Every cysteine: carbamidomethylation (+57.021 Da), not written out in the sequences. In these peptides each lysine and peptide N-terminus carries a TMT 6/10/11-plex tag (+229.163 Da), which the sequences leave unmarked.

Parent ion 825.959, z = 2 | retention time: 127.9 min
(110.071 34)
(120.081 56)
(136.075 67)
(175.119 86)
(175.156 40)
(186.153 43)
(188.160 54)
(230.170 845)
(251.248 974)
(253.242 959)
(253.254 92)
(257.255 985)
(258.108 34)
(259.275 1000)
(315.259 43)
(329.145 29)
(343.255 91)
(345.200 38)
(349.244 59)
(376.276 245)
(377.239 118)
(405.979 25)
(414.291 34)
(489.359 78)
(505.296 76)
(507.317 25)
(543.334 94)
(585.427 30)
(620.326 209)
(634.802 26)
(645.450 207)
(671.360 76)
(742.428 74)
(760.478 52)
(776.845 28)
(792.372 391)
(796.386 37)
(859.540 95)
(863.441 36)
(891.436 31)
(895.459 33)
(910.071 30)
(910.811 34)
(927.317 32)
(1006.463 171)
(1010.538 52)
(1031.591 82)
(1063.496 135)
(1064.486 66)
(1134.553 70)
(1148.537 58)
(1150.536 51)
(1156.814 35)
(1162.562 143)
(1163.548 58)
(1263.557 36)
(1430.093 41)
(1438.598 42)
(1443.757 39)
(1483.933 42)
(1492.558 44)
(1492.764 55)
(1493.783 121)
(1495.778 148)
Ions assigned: {"376.276": "y1 +K", "489.359": "y2 +I", "645.450": "y4 +GV", "760.478": "y5 +D", "859.540": "y6 +V", "1031.591": "y8 +GD", "377.239": "b1 +F", "505.296": "b2 +Q", "620.326": "b3 +D", "792.372": "b5 +GD", "891.436": "b6 +V", "1006.463": "b7 +D", "1063.496": "b8 +G", "1162.562": "b9 +V", "349.244": "a1", "863.441": "a6", "120.081": "imm. F", "230.170": "tag ion"}
Match: FQDGDVDGVIK - secure
Chemical formula: C68[13C]8H121N15[15N]2O23
Theoretical neutral mass: 1649.9030 Da
Stretches of unproven order: G4-D5

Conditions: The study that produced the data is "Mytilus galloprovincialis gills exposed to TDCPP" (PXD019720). Species of origin: Mytilus galloprovincialis. Experimental condition: run type: fraction series; material: gills; mixed conditions: control, solvent control (acetone) and TDCPP 10 µg/L at 7 and 28 days; extract: high pH reversed-phase peptide fraction; fraction: fraction 3. Proteins were digested with trypsin. Acquisition was done on LTQ Orbitrap Elite.